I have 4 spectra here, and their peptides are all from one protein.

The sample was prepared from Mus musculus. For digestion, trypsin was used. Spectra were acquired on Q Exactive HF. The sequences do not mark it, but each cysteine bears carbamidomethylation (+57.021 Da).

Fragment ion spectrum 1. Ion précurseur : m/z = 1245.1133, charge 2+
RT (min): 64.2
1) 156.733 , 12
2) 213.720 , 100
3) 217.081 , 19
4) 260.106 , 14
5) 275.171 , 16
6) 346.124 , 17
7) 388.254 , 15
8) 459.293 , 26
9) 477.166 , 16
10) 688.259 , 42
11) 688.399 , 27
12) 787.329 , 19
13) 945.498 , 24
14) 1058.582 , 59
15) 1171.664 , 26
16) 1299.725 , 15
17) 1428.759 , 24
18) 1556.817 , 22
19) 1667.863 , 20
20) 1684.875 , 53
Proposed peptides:
- SEEMQTVQQEQILQETQALQK, 0.99
Ion assignments: 275.171 = y2; 388.254 = y3; 459.293 = y4; 688.399 = y6; 945.498 = y8; 1058.582 = y9; 1171.664 = y10; 1299.725 = y11; 1428.759 = y12; 1556.817 = y13; 1684.875 = y14; 217.081 = b2; 346.124 = b3; 477.166 = b4; 1667.863 = y14-NH3; 688.259 = b6-H2O; 787.329 = b7-H2O; 260.106 = internal MQ

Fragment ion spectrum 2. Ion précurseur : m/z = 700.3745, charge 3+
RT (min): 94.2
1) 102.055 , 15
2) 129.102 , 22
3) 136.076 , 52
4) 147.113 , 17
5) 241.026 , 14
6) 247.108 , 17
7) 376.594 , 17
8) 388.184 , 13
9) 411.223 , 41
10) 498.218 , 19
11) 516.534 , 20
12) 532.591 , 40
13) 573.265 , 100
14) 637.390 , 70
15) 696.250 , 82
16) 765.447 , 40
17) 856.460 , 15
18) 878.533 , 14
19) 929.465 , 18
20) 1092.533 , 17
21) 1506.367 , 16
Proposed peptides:
- [Gln->pyro-Glu]-QYINAIKDYELQLITYK, 0.99
Ion assignments: 147.113 = y1; 411.223 = y3; 637.390 = y5; 765.447 = y6; 878.533 = y7; 856.460 = y14++; 388.184 = b3; 573.265 = b5; 929.465 = b8; 1092.533 = b9; 129.102 = y1-H2O; 247.108 = a2; 102.055 = imm. E; 136.076 = imm. Y

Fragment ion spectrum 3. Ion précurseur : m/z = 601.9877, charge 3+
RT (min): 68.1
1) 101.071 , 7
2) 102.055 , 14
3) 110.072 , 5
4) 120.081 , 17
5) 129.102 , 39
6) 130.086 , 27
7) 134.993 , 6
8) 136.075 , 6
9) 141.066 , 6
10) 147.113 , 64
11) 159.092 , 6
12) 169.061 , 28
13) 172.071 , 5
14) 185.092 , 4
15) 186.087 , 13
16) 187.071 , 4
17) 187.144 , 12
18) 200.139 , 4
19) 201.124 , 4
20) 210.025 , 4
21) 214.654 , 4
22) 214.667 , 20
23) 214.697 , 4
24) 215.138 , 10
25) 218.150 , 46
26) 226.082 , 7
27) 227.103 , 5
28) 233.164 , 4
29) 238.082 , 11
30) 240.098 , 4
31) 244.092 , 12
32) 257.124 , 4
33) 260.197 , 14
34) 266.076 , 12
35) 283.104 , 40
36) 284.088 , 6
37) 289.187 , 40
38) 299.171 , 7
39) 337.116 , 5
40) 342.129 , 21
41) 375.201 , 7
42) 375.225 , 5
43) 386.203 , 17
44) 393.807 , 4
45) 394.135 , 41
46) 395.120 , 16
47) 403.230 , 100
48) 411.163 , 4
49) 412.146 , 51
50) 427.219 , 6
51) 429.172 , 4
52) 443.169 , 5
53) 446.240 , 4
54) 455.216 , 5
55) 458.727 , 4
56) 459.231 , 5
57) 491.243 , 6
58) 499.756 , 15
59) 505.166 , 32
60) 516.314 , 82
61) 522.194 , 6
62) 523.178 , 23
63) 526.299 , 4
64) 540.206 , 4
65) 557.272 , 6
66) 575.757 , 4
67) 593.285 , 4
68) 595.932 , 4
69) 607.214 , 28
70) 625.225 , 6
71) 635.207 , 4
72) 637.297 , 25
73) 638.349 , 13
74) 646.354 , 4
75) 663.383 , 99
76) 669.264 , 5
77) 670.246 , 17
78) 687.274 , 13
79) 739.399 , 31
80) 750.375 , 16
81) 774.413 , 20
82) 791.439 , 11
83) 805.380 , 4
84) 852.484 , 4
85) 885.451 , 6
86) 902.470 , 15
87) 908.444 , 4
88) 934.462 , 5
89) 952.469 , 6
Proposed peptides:
- TRYSELTTLTSQYIK, 0.99
Ion assignments: 147.113 = y1; 260.197 = y2; 638.349 = y5; 739.399 = y6; 852.484 = y7; 637.297 = b5; 750.375 = b6; 952.469 = b8; 129.102 = y1-H2O; 130.086 = y1-NH3; 934.462 = b8-H2O; 101.071 = imm. Q; 102.055 = imm. E; 136.075 = imm. Y

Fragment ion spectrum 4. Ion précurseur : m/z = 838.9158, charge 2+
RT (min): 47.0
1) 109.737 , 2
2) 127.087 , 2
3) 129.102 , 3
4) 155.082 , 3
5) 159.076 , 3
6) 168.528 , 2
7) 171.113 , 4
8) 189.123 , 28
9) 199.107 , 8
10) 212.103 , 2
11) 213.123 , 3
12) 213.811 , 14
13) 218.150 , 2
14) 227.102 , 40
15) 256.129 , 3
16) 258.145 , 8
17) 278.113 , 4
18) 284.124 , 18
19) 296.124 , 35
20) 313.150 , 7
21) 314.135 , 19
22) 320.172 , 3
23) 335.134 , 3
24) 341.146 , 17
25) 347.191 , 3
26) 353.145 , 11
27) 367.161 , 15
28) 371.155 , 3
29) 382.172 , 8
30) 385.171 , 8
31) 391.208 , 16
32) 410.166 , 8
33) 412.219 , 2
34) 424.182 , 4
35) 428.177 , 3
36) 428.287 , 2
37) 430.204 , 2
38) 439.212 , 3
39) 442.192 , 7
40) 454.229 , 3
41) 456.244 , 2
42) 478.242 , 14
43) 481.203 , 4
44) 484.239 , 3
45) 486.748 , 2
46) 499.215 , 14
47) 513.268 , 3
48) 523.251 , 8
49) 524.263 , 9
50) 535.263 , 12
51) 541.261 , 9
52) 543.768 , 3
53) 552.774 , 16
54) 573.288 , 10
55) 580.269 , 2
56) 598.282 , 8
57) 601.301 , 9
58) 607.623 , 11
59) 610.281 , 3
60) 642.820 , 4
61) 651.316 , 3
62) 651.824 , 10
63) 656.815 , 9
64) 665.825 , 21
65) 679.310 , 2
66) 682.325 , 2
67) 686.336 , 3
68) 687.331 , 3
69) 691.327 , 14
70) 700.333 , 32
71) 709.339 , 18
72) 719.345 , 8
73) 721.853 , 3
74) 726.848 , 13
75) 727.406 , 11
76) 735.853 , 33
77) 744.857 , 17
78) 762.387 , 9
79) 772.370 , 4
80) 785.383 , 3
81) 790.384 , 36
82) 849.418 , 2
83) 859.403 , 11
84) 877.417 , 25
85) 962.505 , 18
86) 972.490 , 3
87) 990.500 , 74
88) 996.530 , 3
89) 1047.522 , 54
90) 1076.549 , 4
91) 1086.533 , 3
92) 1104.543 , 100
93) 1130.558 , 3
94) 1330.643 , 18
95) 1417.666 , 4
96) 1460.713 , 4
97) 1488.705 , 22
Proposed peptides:
- RYASGPSASLGGPESAVA, 0.99
Ion assignments: 189.123 = y2; 347.191 = y4; 573.288 = y6; 687.331 = y8; 320.172 = b2; 391.208 = b3; 478.242 = b4; 535.263 = b5; 719.345 = b7; 790.384 = b8; 877.417 = b9; 439.212 = b9++; 990.500 = b10; 1047.522 = b11; 524.263 = b11++; 1104.543 = b12; 552.774 = b12++; 601.301 = b13++; 1330.643 = b14; 665.825 = b14++; 1417.666 = b15; 709.339 = b15++; 1488.705 = b16; 744.857 = b16++; 171.113 = y2-H2O; 772.370 = b8-H2O; 859.403 = b9-H2O; 430.204 = b9-H2O++; 972.490 = b10-H2O; 486.748 = b10-H2O++; 1086.533 = b12-H2O; 543.768 = b12-H2O++; 656.815 = b14-H2O++; 700.333 = b15-H2O++; 735.853 = b16-H2O++; 785.383 = b17-H2O++; 762.387 = a8; 849.418 = a9; 962.505 = a10; 1076.549 = a12; 1460.713 = a16; 127.087 = internal GP-CO; 155.082 = internal GP; 159.076 = internal AS; 199.107 = internal PE-CO; 212.103 = internal GGP; 227.102 = internal PE; 256.129 = internal PSA; 258.145 = internal SLG; 284.124 = internal GPE; 296.124 = internal PES-H2O; 313.150 = internal ASGP; 314.135 = internal PES; 341.146 = internal GGPE; 371.155 = internal GPES; 385.171 = internal PESA; 456.244 = internal PSASL; 484.239 = internal PESAV; 513.268 = internal PSASLG

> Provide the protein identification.
Plectin (Plec, Q9QXS1).